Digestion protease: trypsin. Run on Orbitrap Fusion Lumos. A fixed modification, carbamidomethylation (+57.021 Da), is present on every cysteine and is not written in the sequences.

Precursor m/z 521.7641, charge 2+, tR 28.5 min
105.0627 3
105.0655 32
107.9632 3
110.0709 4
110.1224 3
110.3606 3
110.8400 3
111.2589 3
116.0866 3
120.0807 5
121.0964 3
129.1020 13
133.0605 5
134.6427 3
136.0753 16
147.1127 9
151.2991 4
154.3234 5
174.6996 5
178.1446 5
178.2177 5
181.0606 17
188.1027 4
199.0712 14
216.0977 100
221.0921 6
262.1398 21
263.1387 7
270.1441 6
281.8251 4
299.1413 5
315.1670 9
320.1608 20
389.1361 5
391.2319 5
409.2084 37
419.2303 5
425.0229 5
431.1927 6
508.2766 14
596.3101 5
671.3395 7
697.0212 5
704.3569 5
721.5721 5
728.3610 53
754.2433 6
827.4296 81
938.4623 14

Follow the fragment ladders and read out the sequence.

The precursor has m/z 521.7641 and charge 2+, which gives a neutral mass of 1041.514 Da.

The y series goes from the C-terminus, and its starting value is water plus a proton (19.018):
y1 147.1127: +128.0949 = K
y2 262.1398: +115.0271 = D
y3 409.2084: +147.0686 = F
y4 508.2766: +99.0682 = V
y5 671.3395: +163.0629 = Y
y6 728.3610: +57.0215 = G
y7 827.4296: +99.0686 = V
Interval from the last y ion to the full peptide (MH+): 215.09 = a mass that would fit N + T, or Q + S

b series, N-terminal end first, starting from the mass of a proton (1.007):
b2 216.0977: +215.0904 = a mass that would fit N + T, or Q + S
b3 315.1670: +99.0693 = V

The steps fix [215.0904]VGYVFDK, where a mass stands for residues that they leave open.

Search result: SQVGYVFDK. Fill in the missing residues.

215.0904 Da is SQ, whose residues add up to 215.091.
The peptide's calculated mass is 1041.513 Da.

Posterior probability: 99%
Ion assignments: Imm-F (120.0807); y1-H2O (129.1020); Imm-Y (136.0753); y1 (147.1127); a2 (188.1027); b2-NH3 (199.0712); b2 (216.0977); GY internal (221.0921); y2 (262.1398); YV internal (263.1387); b3 (315.1670); VGY internal (320.1608); y3 (409.2084); VGYV internal (419.2303); y4 (508.2766); y5 (671.3395); y6 (728.3610); y7 (827.4296); y8-NH3 (938.4623)